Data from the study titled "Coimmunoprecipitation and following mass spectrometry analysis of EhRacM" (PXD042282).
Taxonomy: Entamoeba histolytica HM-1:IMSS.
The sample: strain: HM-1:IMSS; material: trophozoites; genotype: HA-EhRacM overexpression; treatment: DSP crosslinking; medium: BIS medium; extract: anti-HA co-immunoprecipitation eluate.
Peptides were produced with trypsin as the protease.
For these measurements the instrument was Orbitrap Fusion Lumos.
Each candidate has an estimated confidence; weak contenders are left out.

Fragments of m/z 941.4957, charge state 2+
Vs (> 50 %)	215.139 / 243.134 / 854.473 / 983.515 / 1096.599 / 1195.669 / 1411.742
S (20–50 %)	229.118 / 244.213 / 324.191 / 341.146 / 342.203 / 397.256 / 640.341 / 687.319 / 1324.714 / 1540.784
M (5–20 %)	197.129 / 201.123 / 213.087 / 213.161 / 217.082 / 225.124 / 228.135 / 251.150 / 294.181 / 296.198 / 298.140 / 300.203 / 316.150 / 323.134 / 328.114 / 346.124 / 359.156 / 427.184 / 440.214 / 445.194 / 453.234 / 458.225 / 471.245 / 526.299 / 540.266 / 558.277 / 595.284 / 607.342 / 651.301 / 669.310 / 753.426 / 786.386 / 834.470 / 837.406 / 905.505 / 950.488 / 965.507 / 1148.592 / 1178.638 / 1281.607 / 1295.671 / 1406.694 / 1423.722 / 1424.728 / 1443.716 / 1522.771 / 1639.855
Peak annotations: 201.123 -> internal VE-CO, 213.161 -> internal LV, 215.139 -> a_2, 217.082 -> internal ES, 225.124 -> b_2-H2O, 228.135 -> internal IN, 229.118 -> internal VE, 243.134 -> b_2, 251.150 -> internal HL, 298.140 -> internal VES-H2O, 316.150 -> internal VES, 324.191 -> b_3-H2O, 328.114 -> internal ESE-H2O, 342.203 -> b_3, 346.124 -> internal ESE, 397.256 -> y_3, 445.194 -> internal VESE, 453.234 -> b_4-H2O, 458.225 -> internal ETIN, 471.245 -> b_4, 526.299 -> y_4, 540.266 -> b_5-H2O, 558.277 -> b_5, 640.341 -> y_5, 669.310 -> b_6-H2O, 687.319 -> b_6, 753.426 -> y_6, 786.386 -> b_7, 854.473 -> y_7, 965.507 -> y_8-H2O, 983.515 -> y_8, 1096.599 -> y_9, 1178.638 -> y_10-NH3, 1195.669 -> y_10, 1324.714 -> y_11, 1411.742 -> y_12, 1522.771 -> y_13-H2O, 1540.784 -> y_13, 1639.855 -> y_14
Ranking:
- ELVESEVLETINEHLK (0.99)
PTMs: none; Elemental formula: C82H136N20O30; Bond coverage: 12 of 15; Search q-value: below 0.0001; Protein: START domain-containing protein (EHI_161070, C4M2S3); Protein positions: 89-104